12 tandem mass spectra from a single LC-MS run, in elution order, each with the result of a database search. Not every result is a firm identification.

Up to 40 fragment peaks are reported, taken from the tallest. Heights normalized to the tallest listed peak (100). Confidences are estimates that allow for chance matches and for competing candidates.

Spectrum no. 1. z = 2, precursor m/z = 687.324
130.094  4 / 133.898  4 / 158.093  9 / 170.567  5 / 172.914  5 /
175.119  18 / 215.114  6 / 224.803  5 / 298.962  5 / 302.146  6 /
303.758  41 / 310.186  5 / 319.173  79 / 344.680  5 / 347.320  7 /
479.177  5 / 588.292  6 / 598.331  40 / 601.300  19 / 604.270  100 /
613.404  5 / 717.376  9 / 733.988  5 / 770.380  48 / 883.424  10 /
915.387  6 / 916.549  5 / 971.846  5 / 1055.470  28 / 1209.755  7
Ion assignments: y1-17 (158.093) | y1 (175.119) | y2-17 (215.114) | y3-17 (302.146) | y3 (319.173) | b6 (598.331) | y12^2+ (601.300) | y6 (604.270) | b8 (770.380) | b9 (883.424) | y9-17 (915.387) | b11 (1055.470)
Potential peptides:
1. GDVGIRGDP[+15.9949]GDSGR, 0.40

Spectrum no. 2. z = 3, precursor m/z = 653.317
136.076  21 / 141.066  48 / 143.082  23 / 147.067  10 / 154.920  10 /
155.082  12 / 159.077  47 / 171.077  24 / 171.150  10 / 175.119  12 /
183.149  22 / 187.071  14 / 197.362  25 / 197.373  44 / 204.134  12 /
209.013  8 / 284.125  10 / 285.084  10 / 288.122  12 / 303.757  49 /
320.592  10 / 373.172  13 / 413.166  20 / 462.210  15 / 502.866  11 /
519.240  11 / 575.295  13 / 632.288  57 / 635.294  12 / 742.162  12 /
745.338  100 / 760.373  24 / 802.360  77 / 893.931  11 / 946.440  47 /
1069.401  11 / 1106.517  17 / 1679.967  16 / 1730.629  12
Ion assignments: int(P[+15.9949]G-28) (143.082) | int(GP) (155.082) | a2 (159.077) | int(P[+15.9949]G) (171.077) | b2 (187.071) | y2 (204.134) | int(GP[+15.9949]P[+15.9949]) (284.125) | y7^2+ (373.172) | int(P[+15.9949]P[+15.9949]GE) (413.166) | int(P[+15.9949]GPHG) (462.210) | y5 (519.240) | int(P[+15.9949]GPHGI) (575.295) | y6 (632.288) | y7 (745.338) | y8 (802.360) | b10 (946.440)
Potential peptides:
1. GEP[+15.9949]GPHGIQGPIGP[+15.9949]P[+15.9949]GEEGK, 0.30
2. GEPGP[+15.9949]HGIQGPIGP[+15.9949]P[+15.9949]GEEGK, 0.05
These differ only in where the modification sits.

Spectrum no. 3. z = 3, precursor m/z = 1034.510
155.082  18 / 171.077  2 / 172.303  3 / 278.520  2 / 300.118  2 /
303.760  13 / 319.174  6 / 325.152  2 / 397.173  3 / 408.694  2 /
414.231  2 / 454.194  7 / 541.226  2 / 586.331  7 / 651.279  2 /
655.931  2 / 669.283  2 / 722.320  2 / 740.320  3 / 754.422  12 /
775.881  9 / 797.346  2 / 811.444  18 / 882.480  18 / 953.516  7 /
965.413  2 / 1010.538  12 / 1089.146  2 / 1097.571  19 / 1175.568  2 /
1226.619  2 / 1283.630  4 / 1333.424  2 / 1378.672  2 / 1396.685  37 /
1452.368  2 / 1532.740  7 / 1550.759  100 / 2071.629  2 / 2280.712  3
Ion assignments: none
Potential peptides: no confident match

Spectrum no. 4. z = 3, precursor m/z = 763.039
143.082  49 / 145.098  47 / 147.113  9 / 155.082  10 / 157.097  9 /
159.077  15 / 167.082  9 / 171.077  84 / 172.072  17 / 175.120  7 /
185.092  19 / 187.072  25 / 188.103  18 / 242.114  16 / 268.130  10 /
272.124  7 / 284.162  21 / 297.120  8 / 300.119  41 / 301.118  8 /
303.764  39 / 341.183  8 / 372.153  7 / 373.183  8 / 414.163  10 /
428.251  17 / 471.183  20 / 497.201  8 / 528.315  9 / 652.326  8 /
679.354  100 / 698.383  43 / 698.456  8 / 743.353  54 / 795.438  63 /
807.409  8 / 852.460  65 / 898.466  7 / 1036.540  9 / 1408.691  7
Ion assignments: y1 (147.113) | a2 (159.077) | b2 (187.072) | int(GAP[+15.9949]) (242.114) | int(GPP[+15.9949]) (268.130) | int(P[+15.9949]GI) (284.162) | b4 (301.118) | y7-17^2+ (341.183) | b5 (372.153) | y5 (528.315) | y7 (698.383) | y8 (795.438) | y9 (852.460) | y11 (1036.540)
Potential peptides:
1. GEGGAP[+15.9949]GIAGPP[+15.9949]GGSGP[+15.9949]AGPP[+15.9949]GPQGVK, 0.30
2. GEGGAP[+15.9949]GIAGP[+15.9949]P[+15.9949]GGSGPAGPP[+15.9949]GPQGVK, 0.05
These differ only in where the modification sits.

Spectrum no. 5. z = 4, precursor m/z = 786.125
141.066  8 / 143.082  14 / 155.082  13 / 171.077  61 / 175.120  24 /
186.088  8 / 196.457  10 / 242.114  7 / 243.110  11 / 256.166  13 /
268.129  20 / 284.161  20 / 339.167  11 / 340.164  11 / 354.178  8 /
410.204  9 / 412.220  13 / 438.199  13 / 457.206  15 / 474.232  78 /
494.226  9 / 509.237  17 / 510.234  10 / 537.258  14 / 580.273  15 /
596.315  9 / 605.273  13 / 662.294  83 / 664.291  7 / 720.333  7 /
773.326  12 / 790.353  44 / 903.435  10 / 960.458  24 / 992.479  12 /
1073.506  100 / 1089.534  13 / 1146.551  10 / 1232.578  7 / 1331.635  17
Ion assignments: int(AA) (143.082) | int(GP) (155.082) | int(P[+15.9949]G) (171.077) | y1 (175.120) | b3 (186.088) | int(GAP[+15.9949]) (242.114) | b4 (243.110) | int(GPP[+15.9949]) (268.129) | int(P[+15.9949]GL) (284.161) | int(AGPP[+15.9949]) (339.167) | b5 (340.164) | int(PAGAP[+15.9949]) (410.204) | int(P[+15.9949]GLQ) (412.220) | int(P[+15.9949]GPP[+15.9949]G) (438.199) | y4-17 (457.206) | y4 (474.232) | int(PP[+15.9949]GPE) (494.226) | b13-18^2+ (509.237) | b7 (510.234) | y10^2+ (537.258) | y5 (605.273) | y6 (662.294) | y7-17 (773.326) | y7 (790.353) | y8 (903.435) | y9 (960.458) | y10 (1073.506) | y25^2+ (1146.551) | b17 (1331.635)
Potential peptides:
1. GGAGPP[+15.9949]GPEGGKGPAGAP[+15.9949]GPP[+15.9949]GAAGTP[+15.9949]GLQGMP[+15.9949]GER, 0.35

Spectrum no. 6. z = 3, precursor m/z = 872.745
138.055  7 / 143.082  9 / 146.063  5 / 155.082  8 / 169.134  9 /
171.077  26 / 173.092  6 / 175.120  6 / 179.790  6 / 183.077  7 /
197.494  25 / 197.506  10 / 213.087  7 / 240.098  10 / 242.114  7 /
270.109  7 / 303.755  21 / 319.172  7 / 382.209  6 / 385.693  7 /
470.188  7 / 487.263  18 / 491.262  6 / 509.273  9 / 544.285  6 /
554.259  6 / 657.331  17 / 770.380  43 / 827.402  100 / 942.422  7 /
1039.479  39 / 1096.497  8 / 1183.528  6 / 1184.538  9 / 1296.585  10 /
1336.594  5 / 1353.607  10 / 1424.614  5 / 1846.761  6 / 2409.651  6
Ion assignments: y1 (175.120) | b3-17 (270.109) | b10 (1096.497) | b11 (1183.528) | b11 isotope (1184.538)
Potential peptides:
1. SQAYSSSQRTSSYSRTFGPASGFR selected as M+1, 0.35

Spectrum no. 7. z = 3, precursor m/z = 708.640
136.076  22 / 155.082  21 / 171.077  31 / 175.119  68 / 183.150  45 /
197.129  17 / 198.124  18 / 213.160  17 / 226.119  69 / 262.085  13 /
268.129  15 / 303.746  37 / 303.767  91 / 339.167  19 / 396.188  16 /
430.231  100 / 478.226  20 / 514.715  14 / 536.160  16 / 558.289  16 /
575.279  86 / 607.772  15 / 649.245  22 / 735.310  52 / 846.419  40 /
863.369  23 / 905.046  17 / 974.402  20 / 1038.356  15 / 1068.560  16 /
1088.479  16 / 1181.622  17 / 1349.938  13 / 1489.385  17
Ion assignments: y1 (175.119) | b2 (262.085) | y4 (478.226) | b4 (536.160) | y5 (575.279) | b5 (649.245) | y6 (735.310) | y7 (863.369) | y8-17 (974.402) | y9 (1088.479)
Potential peptides:
1. C[+57.0215]TC[+57.0215]NLLGTDPQQC[+57.0215]PSTDR selected as M+1, 0.99

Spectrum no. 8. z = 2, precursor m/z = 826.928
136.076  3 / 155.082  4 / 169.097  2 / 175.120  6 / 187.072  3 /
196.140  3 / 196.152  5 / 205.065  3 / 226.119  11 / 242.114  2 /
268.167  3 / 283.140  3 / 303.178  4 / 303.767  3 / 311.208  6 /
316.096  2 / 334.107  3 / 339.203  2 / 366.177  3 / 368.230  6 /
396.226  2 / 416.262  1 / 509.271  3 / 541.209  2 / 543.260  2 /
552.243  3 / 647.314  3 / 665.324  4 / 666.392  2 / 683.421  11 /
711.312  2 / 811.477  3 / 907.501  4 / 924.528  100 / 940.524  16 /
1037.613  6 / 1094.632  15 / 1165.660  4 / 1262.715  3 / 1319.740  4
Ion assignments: int(GP) (155.082) | int(PA) (169.097) | y1 (175.120) | b2 (187.072) | int(M[+15.9949]G) (205.065) | int(GPA) (226.119) | int(P[+15.9949]GA) (242.114) | int(PGL) (268.167) | int(GPAG) (283.140) | y3 (303.178) | b3-18 (316.096) | b3 (334.107) | int(PAGI) (339.203) | y4 (416.262) | int(PAGIP[+15.9949]G) (509.271) | b6-18 (541.209) | b7-64 (552.243) | b8-64 (665.324) | y7-17 (666.392) | y7 (683.421) | b8-18 (711.312) | y9 (811.477) | y10-17 (907.501) | y10 (924.528) | y11 (1037.613) | y12 (1094.632) | y13 (1165.660) | y14 (1262.715) | y15 (1319.740)
Potential peptides:
1. GEM[+15.9949]GPAGIP[+15.9949]GAPGLIGAR, 0.75

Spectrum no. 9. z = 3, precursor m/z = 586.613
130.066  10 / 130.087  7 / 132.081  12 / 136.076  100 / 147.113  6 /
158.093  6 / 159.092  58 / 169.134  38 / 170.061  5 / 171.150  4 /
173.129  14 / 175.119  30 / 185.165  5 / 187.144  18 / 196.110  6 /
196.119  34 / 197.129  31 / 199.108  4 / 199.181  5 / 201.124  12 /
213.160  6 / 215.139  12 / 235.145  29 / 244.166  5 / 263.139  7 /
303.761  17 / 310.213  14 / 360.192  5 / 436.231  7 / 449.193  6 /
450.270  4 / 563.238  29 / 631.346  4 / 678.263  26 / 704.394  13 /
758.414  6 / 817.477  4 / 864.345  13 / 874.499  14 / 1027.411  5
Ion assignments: Imm-Y (136.076) | y1-17 (158.093) | Imm-W (159.092) | int(PV-28) (169.134) | y1 (175.119) | int(VL-28) (185.165) | int(PV) (197.129) | int(VL) (213.160) | a2 (235.145) | b2 (263.139) | int(PVL) (310.213) | b3 (360.192) | y3 (449.193) | y4 (563.238) | int(PVLGTY) (631.346) | y5 (678.263) | y6 (864.345) | y7 (1027.411)
Potential peptides:
1. VYPVLGTYWDNC[+57.0215]NR selected as M+1, 0.99

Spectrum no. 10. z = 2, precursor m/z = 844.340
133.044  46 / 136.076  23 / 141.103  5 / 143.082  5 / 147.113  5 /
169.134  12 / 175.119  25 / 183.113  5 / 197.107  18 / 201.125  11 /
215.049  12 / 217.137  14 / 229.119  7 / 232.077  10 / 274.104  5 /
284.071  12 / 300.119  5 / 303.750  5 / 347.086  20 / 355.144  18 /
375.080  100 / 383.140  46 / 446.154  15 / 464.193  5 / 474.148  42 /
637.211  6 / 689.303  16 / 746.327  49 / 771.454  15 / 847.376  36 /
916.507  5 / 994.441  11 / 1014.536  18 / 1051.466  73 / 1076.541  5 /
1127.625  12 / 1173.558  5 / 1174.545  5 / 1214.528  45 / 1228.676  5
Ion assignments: Imm-C(cam) (133.044) | Imm-Y (136.076) | y1 (175.119) | b2 (215.049) | int(AC[+57.0215]) (232.077) | a3 (347.086) | b3 (375.080) | a4 (446.154) | y3 (464.193) | b4 (474.148) | b5 (637.211) | y5 (689.303) | y6 (746.327) | y7 (847.376) | y8 (994.441) | y9 (1051.466) | y10 (1214.528)
Potential peptides:
1. C[+39.9949]AC[+57.0215]VYGFTGPQC[+57.0215]ER, 0.75

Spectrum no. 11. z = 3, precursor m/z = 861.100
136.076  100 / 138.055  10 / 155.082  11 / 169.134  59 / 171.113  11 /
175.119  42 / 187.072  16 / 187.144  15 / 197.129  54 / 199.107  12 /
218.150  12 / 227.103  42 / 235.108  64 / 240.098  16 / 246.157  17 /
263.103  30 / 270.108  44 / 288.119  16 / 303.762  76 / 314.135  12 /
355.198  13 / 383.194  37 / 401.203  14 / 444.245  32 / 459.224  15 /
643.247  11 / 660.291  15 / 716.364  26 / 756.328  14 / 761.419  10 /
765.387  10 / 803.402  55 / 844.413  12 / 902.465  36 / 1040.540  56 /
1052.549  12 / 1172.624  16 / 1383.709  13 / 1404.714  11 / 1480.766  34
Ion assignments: Imm-Y (136.076) | y1 (175.119) | b2-18 (240.098) | y2 (246.157) | y7 (716.364) | y8 (803.402) | y9 (902.465) | y13 (1404.714)
Potential peptides:
1. EQASGIVSFEQPEYLVSGGEQVAR selected as M+1, 0.90
2. FNDEHIPESPYLVPVIAPSDDAR, 0.05
Another sequence also explains some of the peaks.

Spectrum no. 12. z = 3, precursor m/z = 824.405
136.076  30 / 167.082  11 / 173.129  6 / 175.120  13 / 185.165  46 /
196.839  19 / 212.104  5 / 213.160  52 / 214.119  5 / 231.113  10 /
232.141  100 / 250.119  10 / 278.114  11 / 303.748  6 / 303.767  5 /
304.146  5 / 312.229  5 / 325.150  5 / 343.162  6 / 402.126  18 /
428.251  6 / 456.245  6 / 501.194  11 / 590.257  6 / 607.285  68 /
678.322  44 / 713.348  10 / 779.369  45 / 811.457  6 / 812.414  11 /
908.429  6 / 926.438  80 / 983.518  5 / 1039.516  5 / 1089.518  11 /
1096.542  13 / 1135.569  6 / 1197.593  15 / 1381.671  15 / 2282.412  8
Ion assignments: Imm-Y (136.076) | y1 (175.120) | a2 (185.165) | int(NP) (212.104) | b2 (213.160) | int(VN) (214.119) | y2 (232.141) | int(YN-28) (250.119) | int(YN) (278.114) | y5^2+ (304.146) | b3 (312.229) | int(PSTG) (343.162) | int(NDGD) (402.126) | int(PSTGI) (456.245) | y5-17 (590.257) | y5 (607.285) | y6 (678.322) | b7 (713.348) | y7 (779.369) | b8 (812.414) | y8-18 (908.429) | y8 (926.438) | y9 (1039.516) | b10 (1089.518) | y10 (1096.542) | y11 (1197.593) | y13 (1381.671)
Potential peptides:
1. VLVNDGDVYNPSTGIFTAPYDGR selected as M+1, 0.99

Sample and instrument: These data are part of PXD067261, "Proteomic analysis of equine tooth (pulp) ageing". Sampled organism(s): Equus caballus. Label-free proteomics of horse cheek tooth dental pulp to characterise protein changes with ageing and dental disease. Teeth came from mature adult, old healthy and diseased (apical infection) horses, with old healthy teeth as age-matched controls for disease. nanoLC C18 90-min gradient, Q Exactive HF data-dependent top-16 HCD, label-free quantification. Experimental condition: material: dental pulp of cheek tooth; extract: guanidine hydrochloride extract. The enzyme used for digestion was trypsin. The mass spectrometer was Q Exactive HF.